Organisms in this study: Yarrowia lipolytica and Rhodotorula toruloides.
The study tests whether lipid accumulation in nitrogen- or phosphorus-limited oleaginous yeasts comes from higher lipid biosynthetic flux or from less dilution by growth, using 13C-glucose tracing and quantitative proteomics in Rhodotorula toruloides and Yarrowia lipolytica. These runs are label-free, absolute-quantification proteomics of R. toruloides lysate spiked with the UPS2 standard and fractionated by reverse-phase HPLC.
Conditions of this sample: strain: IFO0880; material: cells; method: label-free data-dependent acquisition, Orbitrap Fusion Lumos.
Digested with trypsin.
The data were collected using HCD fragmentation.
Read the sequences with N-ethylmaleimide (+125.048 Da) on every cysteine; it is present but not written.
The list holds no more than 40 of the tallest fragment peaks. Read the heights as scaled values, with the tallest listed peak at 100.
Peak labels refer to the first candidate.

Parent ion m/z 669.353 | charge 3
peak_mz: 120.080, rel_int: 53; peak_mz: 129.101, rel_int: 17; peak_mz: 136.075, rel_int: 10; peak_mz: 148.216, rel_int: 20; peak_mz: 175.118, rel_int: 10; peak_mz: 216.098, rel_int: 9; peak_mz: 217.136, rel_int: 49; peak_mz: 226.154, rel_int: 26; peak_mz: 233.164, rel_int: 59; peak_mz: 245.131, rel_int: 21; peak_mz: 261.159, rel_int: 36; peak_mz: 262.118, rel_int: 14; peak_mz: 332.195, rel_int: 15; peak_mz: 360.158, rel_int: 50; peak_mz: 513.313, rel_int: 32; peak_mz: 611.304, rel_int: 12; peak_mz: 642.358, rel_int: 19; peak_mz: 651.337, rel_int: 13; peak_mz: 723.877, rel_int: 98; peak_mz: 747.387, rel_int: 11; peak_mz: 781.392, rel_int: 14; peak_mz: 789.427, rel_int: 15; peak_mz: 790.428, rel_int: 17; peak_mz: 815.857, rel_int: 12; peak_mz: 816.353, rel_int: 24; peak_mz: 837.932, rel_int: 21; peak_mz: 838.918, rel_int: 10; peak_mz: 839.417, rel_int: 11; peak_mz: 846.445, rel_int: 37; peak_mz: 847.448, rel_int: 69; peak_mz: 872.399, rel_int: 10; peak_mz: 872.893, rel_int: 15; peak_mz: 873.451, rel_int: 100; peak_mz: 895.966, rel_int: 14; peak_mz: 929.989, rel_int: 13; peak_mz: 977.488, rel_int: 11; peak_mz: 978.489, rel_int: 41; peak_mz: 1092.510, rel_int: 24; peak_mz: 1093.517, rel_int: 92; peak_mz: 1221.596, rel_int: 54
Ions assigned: F immonium (120.080), y1-H2O (129.101), int PK (226.154), a2 (233.164), b2 (261.159), b3 (332.195), y11^2 (611.304), y13^2 (723.877), y7 (747.387), y14^2 (781.392), y15^2 (837.932), y16^2 (873.451), y17^2 (929.989), y11 (1221.596)
Interpretation: FLALDPKPTFEGAELETK
ID confidence: 90%
Chemical formula: C93H144N20O29
Calculated mass: 2005.0408 Da
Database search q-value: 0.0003